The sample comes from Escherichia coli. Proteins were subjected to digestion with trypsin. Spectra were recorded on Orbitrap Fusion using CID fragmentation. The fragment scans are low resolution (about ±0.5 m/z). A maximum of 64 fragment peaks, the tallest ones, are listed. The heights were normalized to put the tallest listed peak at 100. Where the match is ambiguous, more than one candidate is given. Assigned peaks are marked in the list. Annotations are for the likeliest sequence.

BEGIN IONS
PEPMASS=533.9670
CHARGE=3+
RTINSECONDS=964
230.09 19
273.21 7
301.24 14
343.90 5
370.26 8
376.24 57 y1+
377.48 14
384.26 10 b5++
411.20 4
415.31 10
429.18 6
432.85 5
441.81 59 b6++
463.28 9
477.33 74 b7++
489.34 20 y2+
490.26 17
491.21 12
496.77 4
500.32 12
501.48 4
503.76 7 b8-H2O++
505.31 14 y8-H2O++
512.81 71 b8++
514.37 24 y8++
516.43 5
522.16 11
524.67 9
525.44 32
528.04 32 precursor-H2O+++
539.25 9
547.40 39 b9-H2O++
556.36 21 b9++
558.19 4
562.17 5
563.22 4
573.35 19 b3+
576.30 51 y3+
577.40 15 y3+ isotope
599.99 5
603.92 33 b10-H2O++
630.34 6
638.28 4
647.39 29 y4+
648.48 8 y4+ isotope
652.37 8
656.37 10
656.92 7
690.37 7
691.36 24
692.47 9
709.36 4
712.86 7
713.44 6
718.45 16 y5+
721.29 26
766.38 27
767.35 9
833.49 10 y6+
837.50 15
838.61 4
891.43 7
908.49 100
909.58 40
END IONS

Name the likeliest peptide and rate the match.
{"[TMT6plex]-DIDGHDAASIK[TMT6plex]": "near certain"}

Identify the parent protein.
Transketolase 1 (tktA, P27302), residues 215 to 225.

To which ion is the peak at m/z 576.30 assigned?
The peak at m/z 576.30 is assigned to y3+, which represents the last 3 residues (SIK), charge 1+.